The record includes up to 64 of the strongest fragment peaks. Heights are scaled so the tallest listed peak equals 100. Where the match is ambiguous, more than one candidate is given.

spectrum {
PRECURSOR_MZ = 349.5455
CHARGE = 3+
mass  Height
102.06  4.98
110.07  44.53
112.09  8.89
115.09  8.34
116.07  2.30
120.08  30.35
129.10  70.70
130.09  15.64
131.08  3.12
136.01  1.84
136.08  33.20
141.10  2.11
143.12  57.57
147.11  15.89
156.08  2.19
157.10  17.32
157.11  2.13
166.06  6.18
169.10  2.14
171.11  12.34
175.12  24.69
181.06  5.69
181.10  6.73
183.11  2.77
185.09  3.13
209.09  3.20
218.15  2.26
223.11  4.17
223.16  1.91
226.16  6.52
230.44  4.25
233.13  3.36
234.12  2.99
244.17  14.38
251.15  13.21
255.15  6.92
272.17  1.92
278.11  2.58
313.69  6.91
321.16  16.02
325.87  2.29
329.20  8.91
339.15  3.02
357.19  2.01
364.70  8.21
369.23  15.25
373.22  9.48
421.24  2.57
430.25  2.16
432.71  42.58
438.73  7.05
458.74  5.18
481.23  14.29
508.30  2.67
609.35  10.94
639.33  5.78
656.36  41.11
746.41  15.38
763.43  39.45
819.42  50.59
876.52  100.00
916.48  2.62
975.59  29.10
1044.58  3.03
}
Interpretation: AVLHTRPPR (0.99)
Elemental formula: C46H79N17O11; Error: +0.2 ppm; Share of listed intensity explained: 45%; Bonds covered: 7 of 8; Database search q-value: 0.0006; From protein: Nocturnin (Noct, O35710); Measured neutral mass: 1045.615 Da; Order not fixed by the main ion series: T5-R6
Peak assignments:
110.07,H immonium
112.09,R-NH3 immonium
143.12,a2+
157.11,y1-H2O+
171.11,b2+
175.12,y1+
223.16,LH-CO internal
251.15,LH internal
255.15,y6+++
272.17,y2+
313.69,y5++
325.87,y8+++
369.23,y3+
373.22,y6-H2O++
430.25,y7-NH3++
508.30,y4-NH3+
609.35,y5-NH3+
746.41,y6-NH3+
763.43,y6+
876.52,y7+
975.59,y8+

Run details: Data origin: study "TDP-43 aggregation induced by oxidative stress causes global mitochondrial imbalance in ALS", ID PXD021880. Sample organism: Mus musculus. Enzyme used for proteolysis: trypsin. Spectra were acquired on Q Exactive HF. Where isotope peaks gave a fragment's charge, it was converted to its singly charged m/z.